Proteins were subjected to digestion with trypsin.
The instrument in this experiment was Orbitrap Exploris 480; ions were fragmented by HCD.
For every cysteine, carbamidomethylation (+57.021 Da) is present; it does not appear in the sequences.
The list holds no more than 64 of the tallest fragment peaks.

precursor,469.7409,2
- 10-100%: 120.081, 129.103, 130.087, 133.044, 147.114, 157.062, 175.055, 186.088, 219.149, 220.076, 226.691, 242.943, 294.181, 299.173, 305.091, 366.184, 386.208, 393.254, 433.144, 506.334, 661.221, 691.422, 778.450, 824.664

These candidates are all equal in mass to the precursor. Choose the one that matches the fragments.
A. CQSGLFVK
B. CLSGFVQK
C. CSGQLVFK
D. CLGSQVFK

The answer is C. In terms of matched b and y ions, the counts are 5 for A, 2 for B, 8 for C and 4 for D.

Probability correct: 0.99
Fragment matches: y(1) = 147.114 | y(2) = 294.181 | y(3) = 393.254 | y(4) = 506.334 | y(6) = 691.422 | y(7) = 778.450 | b(3) = 305.091 | b(4) = 433.144 | y(1)-H2O = 129.103 | y(1)-NH3 = 130.087 | a(1) = 133.044 | a(2) = 220.076 | int. GQ = 186.088 | int. GQL = 299.173 | immonium F = 120.081